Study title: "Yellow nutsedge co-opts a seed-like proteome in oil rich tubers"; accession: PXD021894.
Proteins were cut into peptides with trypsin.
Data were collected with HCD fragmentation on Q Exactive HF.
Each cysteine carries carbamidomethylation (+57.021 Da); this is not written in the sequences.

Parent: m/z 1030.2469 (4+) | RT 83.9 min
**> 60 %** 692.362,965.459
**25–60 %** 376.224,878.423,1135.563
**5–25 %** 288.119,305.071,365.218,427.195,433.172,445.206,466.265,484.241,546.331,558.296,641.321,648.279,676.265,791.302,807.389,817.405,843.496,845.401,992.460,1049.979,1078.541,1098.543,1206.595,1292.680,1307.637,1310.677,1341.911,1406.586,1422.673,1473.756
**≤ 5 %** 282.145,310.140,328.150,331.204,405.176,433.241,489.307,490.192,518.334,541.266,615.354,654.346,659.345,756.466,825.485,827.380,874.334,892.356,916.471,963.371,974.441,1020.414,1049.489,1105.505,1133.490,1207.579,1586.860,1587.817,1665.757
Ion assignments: 365.218: y3 +FAK, 466.265: y4 +T, 692.362: y6 +PE, 807.389: y7 +D, 878.423: y8 +A, 965.459: y9 +S, 1078.541: y10 +L, 1135.563: y11 +G, 1206.595: y12 +A, 1307.637: y13 +T, 1422.673: y14 +D, 1665.757: y16 +GW, 376.224: b3 +VLY, 489.307: b4 +L, 546.331: b5 +G, 756.466: b7 +PL, 843.496: b8 +S, 1473.756: b14, 1586.860: b15 +L, 825.485: b8-H2O, 1292.680: b13-H2O, 518.334: a5, 282.145: internal PPS, 288.119: internal TGE, 310.140: internal PET-H2O, 328.150: internal PET, 433.172: internal PGDY, 445.206: internal PPSY, 484.241: internal PLSGE, 490.192: internal PGDYG, 558.296: internal PPSYL
Peptide call: VLYLGPLSGEPPSYLTGEFPGDYGWDTAGLSADPETFAK (99%)
Modified residues: none; Formula: C191H273N41O61; Theoretical neutral mass: 4116.9521 Da; Precursor mass error: +1.6 ppm; Matched intensity: 70%; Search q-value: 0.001; Stretches of unproven order: V1-Y3, P6-L7, G9-Y14, T16-Y23, G24-W25, P34-E35, F37-K39